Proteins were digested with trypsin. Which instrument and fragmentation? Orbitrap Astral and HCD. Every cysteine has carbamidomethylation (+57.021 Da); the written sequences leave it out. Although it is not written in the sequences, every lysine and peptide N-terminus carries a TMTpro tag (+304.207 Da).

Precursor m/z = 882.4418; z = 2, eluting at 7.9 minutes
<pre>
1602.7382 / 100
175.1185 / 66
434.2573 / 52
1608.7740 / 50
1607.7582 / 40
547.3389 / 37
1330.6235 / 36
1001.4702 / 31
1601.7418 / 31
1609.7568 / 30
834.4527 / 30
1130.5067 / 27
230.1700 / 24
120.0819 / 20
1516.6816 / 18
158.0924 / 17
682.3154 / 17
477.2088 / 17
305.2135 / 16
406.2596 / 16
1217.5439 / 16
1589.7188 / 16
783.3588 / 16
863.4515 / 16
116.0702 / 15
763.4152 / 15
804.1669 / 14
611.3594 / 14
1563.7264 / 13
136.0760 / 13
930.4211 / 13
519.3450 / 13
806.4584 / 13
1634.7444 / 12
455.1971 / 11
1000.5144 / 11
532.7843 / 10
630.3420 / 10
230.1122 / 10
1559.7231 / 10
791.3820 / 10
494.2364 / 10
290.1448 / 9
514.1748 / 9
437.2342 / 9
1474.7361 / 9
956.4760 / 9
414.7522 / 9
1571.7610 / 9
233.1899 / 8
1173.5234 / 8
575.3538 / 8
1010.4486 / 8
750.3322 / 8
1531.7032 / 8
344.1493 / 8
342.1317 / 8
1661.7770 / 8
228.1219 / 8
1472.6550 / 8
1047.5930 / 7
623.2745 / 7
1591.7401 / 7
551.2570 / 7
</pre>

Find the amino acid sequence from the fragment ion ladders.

At charge 2+, a precursor m/z of 882.4418 gives a neutral mass of 1762.869 Da.

y ladder, read from the C-terminal end, beginning with water plus a proton (19.018):
y1 175.1185: +156.1007 = R
y2 290.1448: +115.0263 = D
y4 494.2364: +204.0916 = a gap, perhaps F + G
y6 682.3154: +188.0790 = a gap, perhaps G + M, or S + T
y7 783.3588: +101.0434 = T
y8 930.4211: +147.0623 = F
y9 1001.4702: +71.0491 = A
y10 1130.5067: +129.0365 = E
y11 1217.5439: +87.0372 = S
y12 1330.6235: +113.0796 = L/I
Step from the last y ion to MH+: 433.25 = E with the terminal +304.21

b series from the N-terminal end, starting value H+ (1.007):
b1 434.2573: +433.2500 = E with the terminal +304.21
b2 547.3389: +113.0816 = L/I
b4 763.4152: +216.0763 = a gap, perhaps D + T, or E + S
b5 834.4527: +71.0375 = A
b? 1474.7361: +640.2834 = a gap, left open
From the last b ion up to MH+ less water: 271.13 = a gap, perhaps D + R

Putting the steps together: ELSEAFT(188.0790 Da)(204.0916 Da)DR. This is not a full sequence. Each L may be isoleucine.

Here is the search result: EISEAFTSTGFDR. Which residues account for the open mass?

- ST: calculated 188.080, observed 188.0790
- GF: calculated 204.090, observed 204.0916
Its calculated mass is 1762.870 Da, and the precursor gives 1762.869.

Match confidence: high
Peak identities:
120.0819,immonium F
158.0924,y1-NH3
175.1185,y1
290.1448,y2
305.2135,cleaved tag
406.2596,a1
434.2573,b1
477.2088,y4-NH3
494.2364,y4
519.3450,a2
547.3389,b2
682.3154,y6
763.4152,b4
783.3588,y7
806.4584,a5
834.4527,b5
930.4211,y8
1001.4702,y9
1130.5067,y10
1217.5439,y11
1330.6235,y12
1474.7361,b11
1571.7610,b12-H2O